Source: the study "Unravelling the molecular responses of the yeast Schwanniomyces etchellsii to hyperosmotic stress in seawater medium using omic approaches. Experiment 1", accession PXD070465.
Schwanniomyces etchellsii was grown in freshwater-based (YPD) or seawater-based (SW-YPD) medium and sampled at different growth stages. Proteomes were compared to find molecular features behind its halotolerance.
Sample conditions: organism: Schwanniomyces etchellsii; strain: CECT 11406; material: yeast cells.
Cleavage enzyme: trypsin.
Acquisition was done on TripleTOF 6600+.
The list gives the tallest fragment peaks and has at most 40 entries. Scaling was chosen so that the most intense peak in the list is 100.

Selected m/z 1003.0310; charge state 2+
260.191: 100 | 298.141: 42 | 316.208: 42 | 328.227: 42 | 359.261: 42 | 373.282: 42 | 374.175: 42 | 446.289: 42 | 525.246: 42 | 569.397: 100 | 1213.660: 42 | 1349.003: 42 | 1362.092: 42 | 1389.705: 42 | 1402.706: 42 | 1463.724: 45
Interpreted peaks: 359.261 -> y3 +VIK; 569.397 -> y5 +PL; 1463.724 -> y12; 328.227 -> b3 +TLI
Peptide candidates:
#1 TLITLDC[Carbamidomethyl]DLDEFPLVIK | 90%
Modifications: carbamidomethylation on C7
Chemical formula: C91H149N19O29S
Monoisotopic mass: 2004.0489 Da
Error: -0.7 ppm
Intensity explained: 29%
Neutral mass: 2004.047 Da